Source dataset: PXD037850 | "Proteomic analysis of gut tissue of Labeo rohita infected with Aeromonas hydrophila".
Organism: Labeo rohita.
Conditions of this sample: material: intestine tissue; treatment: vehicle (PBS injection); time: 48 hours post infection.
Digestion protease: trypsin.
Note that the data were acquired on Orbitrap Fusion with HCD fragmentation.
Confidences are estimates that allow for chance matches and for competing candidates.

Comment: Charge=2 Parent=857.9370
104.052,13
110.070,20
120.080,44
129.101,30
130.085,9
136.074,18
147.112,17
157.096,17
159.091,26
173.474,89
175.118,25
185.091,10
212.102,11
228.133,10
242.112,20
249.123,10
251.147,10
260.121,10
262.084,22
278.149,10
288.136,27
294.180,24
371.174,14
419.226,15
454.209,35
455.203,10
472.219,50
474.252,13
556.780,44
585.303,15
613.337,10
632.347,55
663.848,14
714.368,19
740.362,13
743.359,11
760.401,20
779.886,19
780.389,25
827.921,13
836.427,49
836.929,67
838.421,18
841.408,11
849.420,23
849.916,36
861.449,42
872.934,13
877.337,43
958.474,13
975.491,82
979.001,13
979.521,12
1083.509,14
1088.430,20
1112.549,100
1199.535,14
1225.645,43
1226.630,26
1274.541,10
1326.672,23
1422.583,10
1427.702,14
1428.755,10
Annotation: 1112.549 = y9, 975.491 = y8, 632.347 = y5, 472.219 = b4-H2O, 120.080 = imm. F, 556.780 = y9²⁺, 1225.645 = y10, 861.449 = y7, 849.916 = precursor-NH3²⁺ isotope, 129.101 = a1, 288.136 = b2, 175.118 = y1, 780.389 = y13²⁺ isotope, 849.420 = precursor-NH3²⁺, 1326.672 = y11, 110.070 = imm. H, 760.401 = y6, 714.368 = y12²⁺, 779.886 = y13²⁺, 157.096 = b1, 585.303 = b5-H2O, 371.174 = b3-H2O, 1083.509 = b9, 663.848 = y11²⁺, 740.362 = b6, 958.474 = y8-NH3, 104.052 = imm. M, 212.102 = int PN, 251.147 = int LH
Proposed sequence: (carb)-LMTTLHNTQPNFVR
Chance of being right: 85%
PTMs: carbamylation on the N-terminus
Precursor mass error: -1.5 ppm
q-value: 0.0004
Stretches of unproven order: P10-V13